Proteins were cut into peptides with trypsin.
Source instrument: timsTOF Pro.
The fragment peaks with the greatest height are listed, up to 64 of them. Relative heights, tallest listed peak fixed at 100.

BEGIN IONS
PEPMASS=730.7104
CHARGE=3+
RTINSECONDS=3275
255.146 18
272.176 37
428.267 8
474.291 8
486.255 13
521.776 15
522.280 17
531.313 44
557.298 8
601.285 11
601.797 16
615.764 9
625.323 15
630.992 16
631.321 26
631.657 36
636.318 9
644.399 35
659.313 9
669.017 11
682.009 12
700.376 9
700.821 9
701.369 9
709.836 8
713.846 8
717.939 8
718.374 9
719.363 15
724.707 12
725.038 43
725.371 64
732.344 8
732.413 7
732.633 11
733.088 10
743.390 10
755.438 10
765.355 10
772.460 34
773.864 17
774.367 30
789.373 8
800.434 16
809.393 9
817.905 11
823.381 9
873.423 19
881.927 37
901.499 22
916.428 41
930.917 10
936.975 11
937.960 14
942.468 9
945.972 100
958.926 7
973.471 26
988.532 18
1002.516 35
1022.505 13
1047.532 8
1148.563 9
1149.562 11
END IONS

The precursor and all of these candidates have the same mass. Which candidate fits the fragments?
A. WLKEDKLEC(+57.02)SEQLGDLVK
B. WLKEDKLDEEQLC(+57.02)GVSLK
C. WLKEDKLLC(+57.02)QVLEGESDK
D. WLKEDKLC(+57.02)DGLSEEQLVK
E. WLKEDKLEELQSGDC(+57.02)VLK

The answer is A. Counting the matched b and y ions gives 19 for A, 7 for B, 7 for C, 8 for D and 10 for E.

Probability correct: 99%
Identified fragments:
945.972  y16++
725.371  prec-NH3+++ 13C
531.313  y5
725.038  prec-NH3+++
916.428  b15++
272.176  a2
881.927  y15++
631.657  y16+++ 13C2
1002.516  y17++
644.399  y6
772.460  y7
774.367  b12++ 13C
631.321  y16+++ 13C
901.499  y8
873.423  y15-NH3++
988.532  y9
522.280  b8++ 13C
773.864  b12++
630.992  y16+++
601.797  b9++
800.434  b6
521.776  b8++
1022.505  b17++
486.255  y9-NH3++
724.707  prec-H2O+++
1149.562  y10 13C
936.975  y16-H2O++
755.438  y7-NH3
765.355  b12-NH3++
636.318  b10-H2O++
700.821  b11-H2O++
1148.563  y10
474.291  y4
709.836  b11++
557.298  b4
428.267  b3